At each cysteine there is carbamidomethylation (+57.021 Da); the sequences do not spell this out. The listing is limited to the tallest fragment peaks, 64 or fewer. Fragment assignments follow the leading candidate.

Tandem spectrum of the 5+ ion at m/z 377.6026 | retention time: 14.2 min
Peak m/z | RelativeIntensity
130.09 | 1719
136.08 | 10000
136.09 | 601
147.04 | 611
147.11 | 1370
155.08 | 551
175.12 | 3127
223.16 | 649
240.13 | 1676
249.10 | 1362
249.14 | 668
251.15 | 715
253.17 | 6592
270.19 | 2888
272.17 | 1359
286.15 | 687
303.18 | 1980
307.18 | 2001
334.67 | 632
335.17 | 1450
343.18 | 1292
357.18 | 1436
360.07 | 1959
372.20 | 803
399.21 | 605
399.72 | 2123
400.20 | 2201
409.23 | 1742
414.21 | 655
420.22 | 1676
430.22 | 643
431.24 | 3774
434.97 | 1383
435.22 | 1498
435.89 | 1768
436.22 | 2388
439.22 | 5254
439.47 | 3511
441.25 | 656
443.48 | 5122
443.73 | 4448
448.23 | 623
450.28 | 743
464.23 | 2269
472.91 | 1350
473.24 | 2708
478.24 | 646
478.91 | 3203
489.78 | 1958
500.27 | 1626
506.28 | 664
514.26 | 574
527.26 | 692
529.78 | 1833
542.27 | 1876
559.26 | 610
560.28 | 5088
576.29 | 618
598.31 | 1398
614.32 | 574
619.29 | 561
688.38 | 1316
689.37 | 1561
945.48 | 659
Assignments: 136.08: imm Y | 175.12: y1 | 223.16: int. HL-CO | 251.15: int. HL | 253.17: b2-NH3 | 270.19: b2 | 286.15: y2-NH3 | 303.18: y2 | 399.21: y9^3 | 399.72: y6-H2O^2 | 400.20: y6-NH3^2 | 414.21: y3-NH3 | 431.24: y3 | 448.23: int. RYQ | 473.24: y7^2 | 529.78: y8^2 | 542.27: y4-H2O | 560.28: y4 | 598.31: y9^2 | 688.38: y5 | 689.37: b5 | 945.48: y7
Top candidate: LRYQQHLEQKEQQR [0.99]
PTMs: none
Monoisotopic mass: 1882.9762 Da
Backbone bonds with an ion: 9 of 13
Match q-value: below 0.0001
Precursor neutral mass: 1882.977 Da
Order not shown by the fragments: L1-R2, Y3-Q5, E8-Q9

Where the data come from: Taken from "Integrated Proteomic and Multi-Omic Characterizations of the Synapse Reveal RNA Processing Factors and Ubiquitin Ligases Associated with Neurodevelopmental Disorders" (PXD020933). Species listed for the study: Homo sapiens and Mus musculus. Sample conditions: strain: hiPSC-derived induced neurons; material: induced neurons; time: 3 weeks; extract: postsynaptic density fraction. Digestion enzyme: trypsin. Instrument and fragmentation method: Q Exactive, HCD.